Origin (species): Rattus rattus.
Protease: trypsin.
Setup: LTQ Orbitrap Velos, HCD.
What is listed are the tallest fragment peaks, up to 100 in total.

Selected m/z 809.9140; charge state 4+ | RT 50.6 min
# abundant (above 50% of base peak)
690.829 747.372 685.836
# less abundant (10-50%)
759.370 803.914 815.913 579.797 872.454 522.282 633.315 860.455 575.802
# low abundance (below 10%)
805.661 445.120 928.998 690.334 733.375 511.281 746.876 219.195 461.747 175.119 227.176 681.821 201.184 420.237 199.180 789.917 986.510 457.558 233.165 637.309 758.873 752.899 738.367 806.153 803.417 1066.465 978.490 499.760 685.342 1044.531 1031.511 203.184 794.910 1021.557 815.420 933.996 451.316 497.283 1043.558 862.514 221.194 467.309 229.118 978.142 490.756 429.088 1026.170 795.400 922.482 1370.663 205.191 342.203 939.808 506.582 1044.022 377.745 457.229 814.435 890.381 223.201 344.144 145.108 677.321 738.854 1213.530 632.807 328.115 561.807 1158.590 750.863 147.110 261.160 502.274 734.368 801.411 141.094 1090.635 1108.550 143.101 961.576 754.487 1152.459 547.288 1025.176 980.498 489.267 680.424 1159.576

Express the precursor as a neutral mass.
Neutral mass = 4 × (m/z − 1.00728) = 3235.627 Da.

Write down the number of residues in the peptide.
22 residues long.

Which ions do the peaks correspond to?
y1 175.119
y3 754.487
y3^2+ 377.745
y5 1043.558
y5^2+ 522.282
y6 1158.590
y6^2+ 579.797
y7^2+ 637.309
y8 1370.663
y8^2+ 685.836
y8^3+ 457.558
y9^2+ 759.370
y9^3+ 506.582
y10^2+ 815.913
y11^2+ 872.454
y12^2+ 928.998
y13^2+ 986.510
y14^2+ 1044.022
y15^2+ 1108.550
y21^3+ 939.808
b1 420.237
b6 922.482
b6^2+ 461.747
b7 1021.557
b7^2+ 511.281
b8^2+ 575.802
b9^2+ 633.315
b10^2+ 690.829
b11^2+ 747.372
b12^2+ 803.914
b13^2+ 860.455
b14^2+ 933.996
y8-NH3^2+ 677.321
y9-NH3^2+ 750.863
b7-H2O^2+ 502.274
b10-H2O^2+ 681.821
b11-H2O^2+ 738.367
b11-NH3^2+ 738.854
b12-H2O^2+ 794.910
b12-NH3^2+ 795.400
b16-NH3^2+ 1031.511
parent-NH3^4+ 805.661
int LI-CO 199.180
int LI 227.176
int VE 229.118
int IF-CO 233.165
int IF 261.160
int PDD 328.115
int DLI 342.203
int VED 344.144
int DDLI 457.229
y14^2+ isotope 1044.531
y6 isotope 1159.576

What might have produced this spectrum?
- [+304.2054]-DRTSGTVEDDLIIFPDDC[+57.0215]EFK[+304.2054]R 99%

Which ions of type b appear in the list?
b1, b6, b7, b8, b9, b10, b11, b12, b13 and b14.

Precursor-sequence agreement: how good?
We calculate m/z 809.9143, so the error is -0.4 ppm.

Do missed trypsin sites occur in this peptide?
Missed after R2 and K21; count 2.